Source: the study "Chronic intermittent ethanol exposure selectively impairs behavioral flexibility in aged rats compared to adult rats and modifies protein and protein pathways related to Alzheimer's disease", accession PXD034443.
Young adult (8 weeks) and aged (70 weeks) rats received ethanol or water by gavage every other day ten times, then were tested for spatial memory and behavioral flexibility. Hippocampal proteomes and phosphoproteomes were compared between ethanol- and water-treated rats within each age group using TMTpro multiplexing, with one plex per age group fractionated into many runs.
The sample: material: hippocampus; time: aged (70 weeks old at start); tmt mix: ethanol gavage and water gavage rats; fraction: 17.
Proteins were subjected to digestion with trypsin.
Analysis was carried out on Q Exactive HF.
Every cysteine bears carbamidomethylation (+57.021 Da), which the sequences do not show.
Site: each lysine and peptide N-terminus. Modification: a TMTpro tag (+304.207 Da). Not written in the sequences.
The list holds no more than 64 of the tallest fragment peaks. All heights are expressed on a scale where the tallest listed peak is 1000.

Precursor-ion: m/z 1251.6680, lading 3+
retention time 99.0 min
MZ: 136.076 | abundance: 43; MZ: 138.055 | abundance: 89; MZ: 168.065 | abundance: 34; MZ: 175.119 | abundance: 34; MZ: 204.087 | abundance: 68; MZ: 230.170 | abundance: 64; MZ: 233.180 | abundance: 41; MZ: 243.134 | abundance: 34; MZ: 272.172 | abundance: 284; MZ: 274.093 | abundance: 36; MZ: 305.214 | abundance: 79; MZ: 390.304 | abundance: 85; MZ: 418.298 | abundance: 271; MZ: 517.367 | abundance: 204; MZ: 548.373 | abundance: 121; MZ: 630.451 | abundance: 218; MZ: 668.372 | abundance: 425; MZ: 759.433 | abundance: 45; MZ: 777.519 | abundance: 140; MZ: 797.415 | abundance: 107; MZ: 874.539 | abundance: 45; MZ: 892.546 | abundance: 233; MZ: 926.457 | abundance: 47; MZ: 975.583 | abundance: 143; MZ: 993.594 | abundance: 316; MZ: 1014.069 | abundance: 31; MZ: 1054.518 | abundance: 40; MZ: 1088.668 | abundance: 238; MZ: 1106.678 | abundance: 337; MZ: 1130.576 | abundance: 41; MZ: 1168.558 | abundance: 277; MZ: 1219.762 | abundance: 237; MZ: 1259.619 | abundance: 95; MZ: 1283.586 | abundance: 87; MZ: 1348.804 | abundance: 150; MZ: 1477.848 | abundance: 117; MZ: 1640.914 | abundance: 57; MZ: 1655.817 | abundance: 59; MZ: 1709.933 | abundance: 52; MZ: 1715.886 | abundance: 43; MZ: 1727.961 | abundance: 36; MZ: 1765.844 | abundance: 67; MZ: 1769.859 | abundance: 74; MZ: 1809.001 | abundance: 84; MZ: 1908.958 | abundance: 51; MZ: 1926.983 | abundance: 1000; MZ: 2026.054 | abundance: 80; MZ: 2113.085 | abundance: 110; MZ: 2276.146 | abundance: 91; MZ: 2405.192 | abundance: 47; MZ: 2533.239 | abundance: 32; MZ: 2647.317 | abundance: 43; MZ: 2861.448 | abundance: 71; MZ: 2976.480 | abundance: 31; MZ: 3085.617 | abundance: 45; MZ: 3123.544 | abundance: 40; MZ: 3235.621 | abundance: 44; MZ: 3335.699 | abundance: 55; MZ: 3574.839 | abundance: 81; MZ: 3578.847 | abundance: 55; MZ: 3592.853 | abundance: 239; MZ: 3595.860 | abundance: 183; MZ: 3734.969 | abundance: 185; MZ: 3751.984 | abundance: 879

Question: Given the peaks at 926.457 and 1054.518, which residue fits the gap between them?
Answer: Subtraction gives 128.061, which matches the residue mass of glutamine (Q) (128.059).

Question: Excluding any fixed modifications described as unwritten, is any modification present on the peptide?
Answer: None.

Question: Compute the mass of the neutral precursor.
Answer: 3751.982 Da; that is (m/z − 1.00728) times 3.

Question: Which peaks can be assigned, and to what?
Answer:
  175.119 y1
  272.172 y2
  668.372 y6
  797.415 y7
  926.457 y8
  1054.518 y9
  1168.558 y10
  1283.586 y11
  1715.886 y12
  1926.983 y14
  2026.054 y15
  2113.085 y16
  2276.146 y17
  2405.192 y18
  2647.317 y20
  2861.448 y22
  2976.480 y23
  3123.544 y24
  3335.699 y26
  418.298 b1
  517.367 b2
  630.451 b3
  777.519 b4
  892.546 b5
  993.594 b6
  1106.678 b7
  1219.762 b8
  1348.804 b9
  1477.848 b10
  1640.914 b11
  3085.617 b21
  3578.847 b26
  1908.958 y14-H2O
  874.539 b5-H2O
  975.583 b6-H2O
  1088.668 b7-H2O
  1709.933 b12-H2O
  1809.001 b13-H2O
  390.304 a1
  243.134 internal LE
  759.433 internal PNKD
  136.076 imm. Y
  305.214 whole tag

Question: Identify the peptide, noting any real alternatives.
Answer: IVLFDTLLEEYSVPNKDNQEEPGLEPR (very strong)

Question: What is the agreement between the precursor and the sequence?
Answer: We calculate m/z 1251.6675, so the error is +0.4 ppm.